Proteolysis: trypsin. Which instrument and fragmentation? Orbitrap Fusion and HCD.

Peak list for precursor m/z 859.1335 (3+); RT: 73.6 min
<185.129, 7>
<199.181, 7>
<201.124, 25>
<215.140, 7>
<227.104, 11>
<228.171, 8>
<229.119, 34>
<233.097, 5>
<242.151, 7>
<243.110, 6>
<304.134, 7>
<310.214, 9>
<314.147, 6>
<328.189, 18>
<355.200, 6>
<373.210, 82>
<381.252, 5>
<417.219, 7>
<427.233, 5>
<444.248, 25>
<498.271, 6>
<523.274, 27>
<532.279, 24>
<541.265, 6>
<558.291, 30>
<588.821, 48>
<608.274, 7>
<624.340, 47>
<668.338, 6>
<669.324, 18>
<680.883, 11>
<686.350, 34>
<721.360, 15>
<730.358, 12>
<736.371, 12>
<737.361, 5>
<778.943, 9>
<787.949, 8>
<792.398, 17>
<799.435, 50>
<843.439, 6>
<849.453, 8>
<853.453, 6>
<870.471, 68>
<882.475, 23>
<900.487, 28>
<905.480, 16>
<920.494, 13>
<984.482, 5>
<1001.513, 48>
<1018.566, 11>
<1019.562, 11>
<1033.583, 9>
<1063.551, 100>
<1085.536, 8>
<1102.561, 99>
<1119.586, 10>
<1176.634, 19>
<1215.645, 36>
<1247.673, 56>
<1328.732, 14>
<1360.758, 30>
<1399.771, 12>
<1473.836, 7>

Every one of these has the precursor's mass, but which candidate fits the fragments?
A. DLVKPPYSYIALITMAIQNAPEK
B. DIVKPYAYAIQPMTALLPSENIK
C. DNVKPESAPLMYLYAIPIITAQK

Answer: A, DLVKPPYSYIALITMAIQNAPEK.

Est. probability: 99%
Fragment assignments: 185.129 = internal IA | 201.124 = a2 | 215.140 = internal IT | 227.104 = internal PE | 228.171 = internal VK | 229.119 = b2 | 233.097 = internal TM | 242.151 = internal IQ | 243.110 = internal QN | 304.134 = internal TMA | 314.147 = internal QNA | 328.189 = b3 | 355.200 = y3-18 | 373.210 = y3 | 417.219 = internal ITMA | 427.233 = internal AIQN | 444.248 = y4 | 523.274 = b9-18^2 | 532.279 = b9^2 | 541.265 = y5-17 | 558.291 = y5 | 588.821 = b10^2 | 608.274 = internal PPYSY | 624.340 = b11^2 | 668.338 = y6-18 | 669.324 = y6-17 | 680.883 = b12^2 | 686.350 = y6 | 721.360 = internal PPYSYI | 778.943 = b14-18^2 | 787.949 = b14^2 | 799.435 = y7 | 870.471 = y8 | 882.475 = b8-18 | 900.487 = b8 | 984.482 = y9-17 | 1001.513 = y9 | 1063.551 = b9 | 1085.536 = y10-17 | 1102.561 = y10 | 1176.634 = b10 | 1215.645 = y11 | 1247.673 = b11 | 1328.732 = y12 | 1360.758 = b12 | 1399.771 = y13 | 1473.836 = b13